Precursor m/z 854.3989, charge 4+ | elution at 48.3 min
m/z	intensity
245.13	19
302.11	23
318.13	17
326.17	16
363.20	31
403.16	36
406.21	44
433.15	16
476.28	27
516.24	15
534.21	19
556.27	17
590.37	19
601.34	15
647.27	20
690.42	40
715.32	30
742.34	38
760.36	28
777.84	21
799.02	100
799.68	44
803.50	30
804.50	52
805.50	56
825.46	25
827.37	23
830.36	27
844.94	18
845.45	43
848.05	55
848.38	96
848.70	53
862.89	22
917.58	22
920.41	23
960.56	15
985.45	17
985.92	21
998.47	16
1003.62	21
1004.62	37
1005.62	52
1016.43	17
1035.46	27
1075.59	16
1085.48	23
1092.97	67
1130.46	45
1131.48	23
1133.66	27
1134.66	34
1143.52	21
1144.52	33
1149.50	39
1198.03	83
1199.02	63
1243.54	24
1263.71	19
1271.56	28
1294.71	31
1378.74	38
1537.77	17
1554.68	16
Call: ILTDWMIFPLDTEDAVSSHLGGWDGHDSGSR, probability 0.99
Calculated monoisotopic mass: 3413.5623 Da
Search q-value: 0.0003
Protein match: Beta-galactosidase (GLB1, A0A3Q2ID54)
Protein positions: 517-547
Observed mass: 3413.566 Da
Ion assignments: y23+++ = 799.02, y24+++ iso1 = 848.38, y23++ = 1198.03, y21++ = 1092.97, y24+++ = 848.05, y11+ = 1130.46, y4+ = 406.21, y22++ = 1149.50, internal-TDW = 403.16, y7+ = 715.32, b6+ = 760.36, y24++ = 1271.56, y20++ = 1035.46, y12+ = 1243.54, y16++ = 827.37, y18++ = 920.41, y17++ = 862.89, y15++ = 777.84, y9+ = 1016.43, internal-PLD = 326.17, internal-DWM = 433.15, y15+ = 1554.68, internal-LTDW = 516.24
Probable second peptide in the scan: GLGTDEESILTLLTSR, charge 2, m/z 852.95; its peaks: y3+ = 363.20, y4+ = 476.28, y6+ = 690.42, y7+ = 803.50, y9+ = 1003.62

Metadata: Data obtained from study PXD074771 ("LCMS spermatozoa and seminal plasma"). The origin of the sample is Equus caballus. Paired proteomic comparison of seminal plasma and spermatozoa fractions obtained from the same ejaculates of adult stallions. The aim is to compare abundance-based functional specialization between the two semen compartments. The sample: material: seminal plasma. The protease here was trypsin. Spectra were recorded on Q Exactive HF using HCD fragmentation.